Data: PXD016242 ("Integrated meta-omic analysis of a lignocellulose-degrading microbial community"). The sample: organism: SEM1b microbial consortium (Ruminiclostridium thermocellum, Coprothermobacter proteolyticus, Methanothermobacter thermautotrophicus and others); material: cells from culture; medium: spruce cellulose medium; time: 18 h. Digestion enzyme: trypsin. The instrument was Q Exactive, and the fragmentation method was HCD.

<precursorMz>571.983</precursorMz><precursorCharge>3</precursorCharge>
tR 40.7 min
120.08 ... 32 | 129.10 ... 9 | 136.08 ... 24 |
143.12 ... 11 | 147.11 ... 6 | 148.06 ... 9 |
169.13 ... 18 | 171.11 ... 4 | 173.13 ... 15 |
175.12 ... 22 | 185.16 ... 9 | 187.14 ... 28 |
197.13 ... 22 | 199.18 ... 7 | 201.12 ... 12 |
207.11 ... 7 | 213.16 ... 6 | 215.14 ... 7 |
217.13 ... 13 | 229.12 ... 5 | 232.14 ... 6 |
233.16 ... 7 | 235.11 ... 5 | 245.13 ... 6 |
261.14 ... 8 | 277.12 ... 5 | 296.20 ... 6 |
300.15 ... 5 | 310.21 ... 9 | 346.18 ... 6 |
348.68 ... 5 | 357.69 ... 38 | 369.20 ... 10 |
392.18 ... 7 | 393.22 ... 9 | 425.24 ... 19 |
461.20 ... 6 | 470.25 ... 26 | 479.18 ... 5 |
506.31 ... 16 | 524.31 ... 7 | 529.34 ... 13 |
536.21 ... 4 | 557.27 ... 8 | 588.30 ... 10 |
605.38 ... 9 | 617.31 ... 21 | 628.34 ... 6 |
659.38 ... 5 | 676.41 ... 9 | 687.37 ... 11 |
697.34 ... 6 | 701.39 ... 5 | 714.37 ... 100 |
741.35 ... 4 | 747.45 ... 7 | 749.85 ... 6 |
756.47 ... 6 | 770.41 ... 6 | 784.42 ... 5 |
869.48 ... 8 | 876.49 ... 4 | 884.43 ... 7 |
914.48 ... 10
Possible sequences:
* VPVLDYLSIPFTHGR 99%
Modifications: none
Elemental formula: C81H124N20O21
Explained intensity: 68%
Source protein: Glycosyl transferase GT4 family protein (DNK57_01660, A0A842YJK7)
Species: Methanothermobacter thermautotrophicus
Peaks accounted for: 120.08 immonium F, 136.08 immonium Y, 169.13 a2, 173.13 int. LS-28, 175.12 y1, 185.16 int. VL-28, 197.13 b2, 201.12 int. LS, 213.16 int. VL, 217.13 int. PF-28, 229.12 int. LD, 232.14 y2, 245.13 int. PF, 296.20 b3, 300.15 y5-18^2+, 310.21 int. PVL, 346.18 int. PFT, 348.68 y6-18^2+, 357.69 y6^2+, 369.20 y3, 392.18 int. LDY, 425.24 int. PVLD, 470.25 y4, 524.31 b5, 588.30 int. PVLDY, 617.31 y5, 659.38 a6, 687.37 b6, 697.34 y6-17, 701.39 int. PVLDYL, 714.37 y6, 770.41 b14^2+, 869.48 b8-18, 914.48 y8
Likely co-fragmented peptide: AYGQSSVFEAAVIFAR, charge 3, m/z 572.63; its peaks: 235.11 b2, 393.22 y3, 506.31 y4, 605.38 y5, 676.41 y6, 747.45 y7, 876.49 y8